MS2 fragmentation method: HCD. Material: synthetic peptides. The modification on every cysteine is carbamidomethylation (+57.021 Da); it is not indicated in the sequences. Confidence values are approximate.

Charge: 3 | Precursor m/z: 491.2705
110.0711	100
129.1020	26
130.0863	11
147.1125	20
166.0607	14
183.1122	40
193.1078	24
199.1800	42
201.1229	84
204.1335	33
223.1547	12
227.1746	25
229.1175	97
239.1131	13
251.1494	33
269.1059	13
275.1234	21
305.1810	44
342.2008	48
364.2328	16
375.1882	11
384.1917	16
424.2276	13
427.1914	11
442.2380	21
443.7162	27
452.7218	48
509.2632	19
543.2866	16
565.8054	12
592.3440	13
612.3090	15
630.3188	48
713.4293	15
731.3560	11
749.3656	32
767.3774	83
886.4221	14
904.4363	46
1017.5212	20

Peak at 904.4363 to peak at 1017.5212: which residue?
With a residue mass of 113.0841, leucine or isoleucine (L/I) matches the gap of 113.0849.

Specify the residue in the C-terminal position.
K (lysine).

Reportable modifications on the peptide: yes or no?
No modification to report.

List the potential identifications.
  LDLIIHHSTHTGK: 99%

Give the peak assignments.
147.1125  y1+
204.1335  y2+
305.1810  y3+
442.2380  y4+
543.2866  y5+
630.3188  y6+
767.3774  y7+
384.1917  y7++
904.4363  y8+
452.7218  y8++
1017.5212  y9+
509.2632  y9++
565.8054  y10++
229.1175  b2+
342.2008  b3+
129.1020  y1-H2O+
130.0863  y1-NH3+
424.2276  y4-H2O+
612.3090  y6-H2O+
749.3656  y7-H2O+
375.1882  y7-H2O++
886.4221  y8-H2O+
443.7162  y8-H2O++
201.1229  a2+
199.1800  internal-LI-CO
223.1547  internal-IH-CO
227.1746  internal-LI
239.1131  internal-TH
251.1494  internal-IH
275.1234  internal-HH
364.2328  internal-IIH
427.1914  internal-STHT
110.0711  imm(H)

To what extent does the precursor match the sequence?
Taking 491.2720 as the calculated m/z, the error equals -3.1 ppm.

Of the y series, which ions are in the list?
y1, y2, y3, y4, y5, y6, y7, y8, y9 and y10.

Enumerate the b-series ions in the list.
b2 and b3.

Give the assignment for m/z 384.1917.
The ion observed at m/z 384.1917 is y7++. It represents the last 7 residues (HSTHTGK), charge 2+.